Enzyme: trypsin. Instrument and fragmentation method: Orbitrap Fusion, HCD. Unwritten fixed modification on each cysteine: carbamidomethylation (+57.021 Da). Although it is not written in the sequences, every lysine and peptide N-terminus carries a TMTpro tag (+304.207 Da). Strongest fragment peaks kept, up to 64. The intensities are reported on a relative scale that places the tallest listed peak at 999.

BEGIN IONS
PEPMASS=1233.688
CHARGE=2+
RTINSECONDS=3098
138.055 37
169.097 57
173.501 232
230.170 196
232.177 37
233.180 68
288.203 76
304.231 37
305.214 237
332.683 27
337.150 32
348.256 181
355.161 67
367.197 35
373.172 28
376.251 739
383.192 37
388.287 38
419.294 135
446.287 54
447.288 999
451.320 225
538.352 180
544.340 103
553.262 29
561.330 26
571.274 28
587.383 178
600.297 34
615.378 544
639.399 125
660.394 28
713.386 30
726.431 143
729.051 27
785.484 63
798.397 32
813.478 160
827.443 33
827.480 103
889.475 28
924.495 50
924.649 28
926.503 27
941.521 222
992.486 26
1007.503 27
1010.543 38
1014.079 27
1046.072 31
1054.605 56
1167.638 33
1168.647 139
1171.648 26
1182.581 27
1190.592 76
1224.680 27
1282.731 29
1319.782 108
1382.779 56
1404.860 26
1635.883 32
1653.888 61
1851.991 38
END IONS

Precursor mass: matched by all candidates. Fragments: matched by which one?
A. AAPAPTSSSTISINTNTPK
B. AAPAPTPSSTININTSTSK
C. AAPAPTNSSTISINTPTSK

Option: B; peptide: AAPAPTPSSTININTSTSK.

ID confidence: 99%
Assignments:
447.288  b2
376.251  b1
615.378  b4
305.214  tag ion
451.320  y1
941.521  y6
348.256  a1
538.352  y2
587.383  a4
813.478  b6
726.431  y4
1168.647  y8
419.294  a2
639.399  y3
544.340  b3
827.480  y5
785.484  a6
1653.888  y13
169.097  int(AP)
1382.779  y10
1054.605  y7
924.495  y6-NH3
1010.543  y17^2
1851.991  y15
383.192  int(PTPS)
367.197  int(PAPT)
600.297  int(PSSTIN)
1167.638  b10-H2O
1635.883  y13-H2O
1046.072  y18^2
373.172  int(TPSS)
571.274  int(PTPSST)
1224.680  precursor-H2O^2
926.503  y15^2